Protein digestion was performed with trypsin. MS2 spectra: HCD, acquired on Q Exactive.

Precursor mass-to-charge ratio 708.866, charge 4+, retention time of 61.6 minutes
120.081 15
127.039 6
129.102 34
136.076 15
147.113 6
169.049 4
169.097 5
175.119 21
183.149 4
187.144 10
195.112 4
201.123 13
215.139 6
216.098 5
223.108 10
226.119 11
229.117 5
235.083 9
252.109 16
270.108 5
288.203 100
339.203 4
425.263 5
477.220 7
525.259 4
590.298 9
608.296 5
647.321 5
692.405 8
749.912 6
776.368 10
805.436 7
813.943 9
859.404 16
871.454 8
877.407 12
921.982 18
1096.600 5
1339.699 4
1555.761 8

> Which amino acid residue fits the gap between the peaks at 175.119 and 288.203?
The observed gap, 113.084, agrees with the residue mass of leucine or isoleucine (L/I), 113.084.

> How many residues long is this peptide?
Peptide length = 24 residues.

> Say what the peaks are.
y1 175.119, y2 288.203, y11^2+ 692.405, y12^2+ 749.912, y13^2+ 813.943, y14^2+ 871.454, y15^2+ 921.982, b2 252.109, b4 477.220, b5 590.298, b6 647.321, b7 776.368, b8 877.407, y13-NH3^2+ 805.436, b2-NH3 235.083, b8-H2O 859.404, internal-TI-CO 187.144, internal-DI-CO 201.123, internal-TI 215.139, internal-PQ 226.119, internal-DI 229.117, internal-PQI 339.203

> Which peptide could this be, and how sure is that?
1. NHPQIGETITDQDEEILRQLVDIR	near certain